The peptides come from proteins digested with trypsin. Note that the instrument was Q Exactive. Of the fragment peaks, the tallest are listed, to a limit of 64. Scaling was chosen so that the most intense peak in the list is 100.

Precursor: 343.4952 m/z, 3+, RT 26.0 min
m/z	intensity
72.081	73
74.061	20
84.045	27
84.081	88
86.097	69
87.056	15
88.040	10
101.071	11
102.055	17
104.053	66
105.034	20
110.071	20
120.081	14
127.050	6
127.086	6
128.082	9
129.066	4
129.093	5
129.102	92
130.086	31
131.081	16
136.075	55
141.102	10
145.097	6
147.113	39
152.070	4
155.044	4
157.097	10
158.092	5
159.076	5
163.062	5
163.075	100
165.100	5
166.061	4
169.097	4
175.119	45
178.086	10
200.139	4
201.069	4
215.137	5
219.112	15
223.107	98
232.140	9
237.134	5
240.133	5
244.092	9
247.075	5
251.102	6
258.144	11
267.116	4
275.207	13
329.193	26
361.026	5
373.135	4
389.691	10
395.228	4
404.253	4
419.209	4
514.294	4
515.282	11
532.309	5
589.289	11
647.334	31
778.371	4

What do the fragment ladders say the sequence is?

The precursor has m/z 343.4952 and charge 3+, which gives a neutral mass of 1027.464 Da.

From the C-terminus, the y series, with water plus one proton (19.018) as its origin:
y1 147.113: +128.095 = K
y2 275.207: +128.094 = K
y3 404.253: +129.046 = E
y4 532.309: +128.056 = Q
y5 647.334: +115.025 = D
y6 778.371: +131.037 = M
MH+ minus the last y ion: 250.10 = a gap (could be S + Y, in either order)

These singly charged ions give only part of the sequence: [250.10 Da]MDQEKK.

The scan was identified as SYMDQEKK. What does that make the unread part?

SY weighs 250.095, for the gap of 250.10.
Calculated mass 1027.464 Da; observed 1027.464 Da.

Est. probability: 99%
Explained peaks:
* 147.113 = y1
* 74.061 = y1(2+)
* 275.207 = y2
* 404.253 = y3
* 532.309 = y4
* 647.334 = y5
* 778.371 = y6
* 389.691 = y6(2+)
* 251.102 = b2
* 129.102 = y1-H2O
* 130.086 = y1-NH3
* 514.294 = y4-H2O
* 515.282 = y4-NH3
* 258.144 = y4-NH3(2+)
* 223.107 = a2
* 373.135 = int. DQE
* 84.045 = imm E-H2O
* 84.081 = imm K-NH3
* 88.040 = imm D
* 101.071 = imm Q
* 102.055 = imm E
* 104.053 = imm M
* 136.075 = imm Y